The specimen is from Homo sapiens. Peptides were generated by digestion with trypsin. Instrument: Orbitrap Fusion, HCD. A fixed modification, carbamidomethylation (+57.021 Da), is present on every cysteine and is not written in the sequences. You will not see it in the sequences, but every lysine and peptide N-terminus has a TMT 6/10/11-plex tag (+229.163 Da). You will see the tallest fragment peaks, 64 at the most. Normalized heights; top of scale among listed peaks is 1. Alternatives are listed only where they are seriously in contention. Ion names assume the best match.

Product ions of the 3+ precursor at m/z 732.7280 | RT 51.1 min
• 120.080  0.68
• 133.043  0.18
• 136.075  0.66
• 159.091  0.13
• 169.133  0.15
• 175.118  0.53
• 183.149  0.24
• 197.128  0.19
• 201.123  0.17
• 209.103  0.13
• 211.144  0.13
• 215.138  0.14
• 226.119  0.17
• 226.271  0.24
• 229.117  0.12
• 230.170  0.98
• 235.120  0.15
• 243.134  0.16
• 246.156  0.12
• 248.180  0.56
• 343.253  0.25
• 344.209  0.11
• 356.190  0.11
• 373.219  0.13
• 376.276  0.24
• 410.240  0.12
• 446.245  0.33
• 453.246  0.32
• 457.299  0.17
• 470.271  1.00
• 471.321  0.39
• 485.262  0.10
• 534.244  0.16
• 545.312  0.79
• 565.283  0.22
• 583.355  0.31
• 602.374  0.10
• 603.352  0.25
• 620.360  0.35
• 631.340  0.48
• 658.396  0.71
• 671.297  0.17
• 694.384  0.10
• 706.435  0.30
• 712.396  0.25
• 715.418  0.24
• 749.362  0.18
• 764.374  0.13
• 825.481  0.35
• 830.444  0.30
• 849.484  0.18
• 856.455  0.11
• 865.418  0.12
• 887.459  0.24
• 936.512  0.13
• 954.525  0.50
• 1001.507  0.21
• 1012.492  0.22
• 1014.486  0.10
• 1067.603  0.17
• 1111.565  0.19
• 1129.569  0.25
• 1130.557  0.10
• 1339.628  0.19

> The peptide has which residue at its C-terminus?
It is arginine (R).

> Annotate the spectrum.
m/z 175.118: y1
m/z 373.219: y3
m/z 470.271: y4
m/z 583.355: y5
m/z 712.396: y6
m/z 825.481: y7
m/z 954.525: y8
m/z 1067.603: y9
m/z 446.245: b2
m/z 545.312: b3
m/z 658.396: b4
m/z 715.418: b5
m/z 830.444: b6
m/z 887.459: b7
m/z 1001.507: b8
m/z 1129.569: b9
m/z 356.190: y3-NH3
m/z 453.246: y4-NH3
m/z 694.384: y6-H2O
m/z 936.512: y8-H2O
m/z 1111.565: b9-H2O
m/z 183.149: IP-CO internal
m/z 201.123: EV-CO internal
m/z 211.144: IP internal
m/z 215.138: IE-CO internal
m/z 229.117: EV internal
m/z 243.134: IE internal
m/z 485.262: IEIE internal
m/z 230.170: cleaved tag

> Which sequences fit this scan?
{"SEVIGDGNQIEIEIPPTR": 0.99}

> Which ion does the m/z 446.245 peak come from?
The peak at m/z 446.245 is b2: the first 2 residues (SE), charge 1+.

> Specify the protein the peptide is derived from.
Phenylalanine--tRNA ligase beta subunit (FARSB, Q9NSD9), residues 338 to 355.

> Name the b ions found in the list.
b2, b3, b4, b5, b6, b7, b8 and b9.